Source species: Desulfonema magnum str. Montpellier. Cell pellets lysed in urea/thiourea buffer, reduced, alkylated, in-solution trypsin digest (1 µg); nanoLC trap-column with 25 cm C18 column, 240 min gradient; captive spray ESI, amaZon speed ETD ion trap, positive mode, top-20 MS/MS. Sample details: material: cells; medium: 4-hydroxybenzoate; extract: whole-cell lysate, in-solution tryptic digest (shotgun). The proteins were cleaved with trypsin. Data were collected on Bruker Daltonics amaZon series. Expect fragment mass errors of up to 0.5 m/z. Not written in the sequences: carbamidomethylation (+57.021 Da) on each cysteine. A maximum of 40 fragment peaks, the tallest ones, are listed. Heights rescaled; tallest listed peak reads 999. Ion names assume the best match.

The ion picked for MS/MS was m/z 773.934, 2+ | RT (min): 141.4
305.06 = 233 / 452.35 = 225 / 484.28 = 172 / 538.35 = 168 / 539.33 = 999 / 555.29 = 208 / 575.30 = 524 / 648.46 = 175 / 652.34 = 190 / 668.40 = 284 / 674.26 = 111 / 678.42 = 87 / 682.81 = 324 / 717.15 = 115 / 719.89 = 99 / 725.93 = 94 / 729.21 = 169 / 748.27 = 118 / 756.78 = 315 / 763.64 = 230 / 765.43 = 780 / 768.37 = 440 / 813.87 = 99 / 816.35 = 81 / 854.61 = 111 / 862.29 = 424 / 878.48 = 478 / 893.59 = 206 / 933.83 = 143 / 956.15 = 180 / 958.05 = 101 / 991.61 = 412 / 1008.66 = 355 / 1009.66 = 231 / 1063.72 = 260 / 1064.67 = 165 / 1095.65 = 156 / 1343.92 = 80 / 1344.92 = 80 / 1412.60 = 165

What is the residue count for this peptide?
Its length is 15 residues.

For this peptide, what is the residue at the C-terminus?
K, lysine.

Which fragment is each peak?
[(305.06, "y3 +TGK"), (452.35, "y4 +F"), (539.33, "y5 +S"), (652.34, "y6 +L"), (765.43, "y7 +L"), (1063.72, "y10 +ALN"), (717.15, "y13²⁺ +QQI"), (484.28, "b5"), (555.29, "b6 +A"), (668.40, "b7 +L"), (1008.66, "b10 +NLL"), (1095.65, "b11 +S"), (538.35, "b6-NH3"), (878.48, "b9-NH3"), (991.61, "b10-NH3"), (1009.66, "b10 M+1"), (1064.67, "y10 M+1")]

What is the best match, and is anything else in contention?
GGQQIALNLLSFTGK - secure